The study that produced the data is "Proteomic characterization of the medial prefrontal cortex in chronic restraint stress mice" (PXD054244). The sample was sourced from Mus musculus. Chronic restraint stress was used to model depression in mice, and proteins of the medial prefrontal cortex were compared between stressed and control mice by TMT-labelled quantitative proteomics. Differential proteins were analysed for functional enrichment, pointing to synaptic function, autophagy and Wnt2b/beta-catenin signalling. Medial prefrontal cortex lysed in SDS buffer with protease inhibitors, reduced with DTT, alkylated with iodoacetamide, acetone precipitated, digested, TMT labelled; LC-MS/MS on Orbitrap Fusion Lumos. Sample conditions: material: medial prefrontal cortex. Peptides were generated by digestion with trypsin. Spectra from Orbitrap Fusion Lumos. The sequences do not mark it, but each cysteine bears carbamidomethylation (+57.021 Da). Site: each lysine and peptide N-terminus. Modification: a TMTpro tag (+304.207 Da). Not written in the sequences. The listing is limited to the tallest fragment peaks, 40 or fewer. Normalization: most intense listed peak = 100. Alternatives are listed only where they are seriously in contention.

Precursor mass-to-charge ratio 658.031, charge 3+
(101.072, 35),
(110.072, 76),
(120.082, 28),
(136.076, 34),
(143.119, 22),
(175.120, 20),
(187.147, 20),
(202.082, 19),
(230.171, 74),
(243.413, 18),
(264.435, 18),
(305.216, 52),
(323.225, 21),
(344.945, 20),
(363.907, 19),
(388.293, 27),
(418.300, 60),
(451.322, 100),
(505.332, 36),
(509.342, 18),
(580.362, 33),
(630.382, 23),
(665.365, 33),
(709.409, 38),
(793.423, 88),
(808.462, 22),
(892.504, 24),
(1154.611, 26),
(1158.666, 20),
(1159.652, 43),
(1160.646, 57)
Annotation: 451.32 = y1, 793.42 = b4, 418.30 = b1, 305.22 = tag ion, 709.41 = y3, 505.33 = b2, 101.07 = Imm-Q, 580.36 = y2, 665.37 = b3
Putative IDs:
1) ISCQVNSAVEEK - 99%
Mods: only the fixed ones
Bond coverage: 7 of 11
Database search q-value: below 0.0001
Protein's organism: Mus musculus
Precursor neutral mass: 1971.071 Da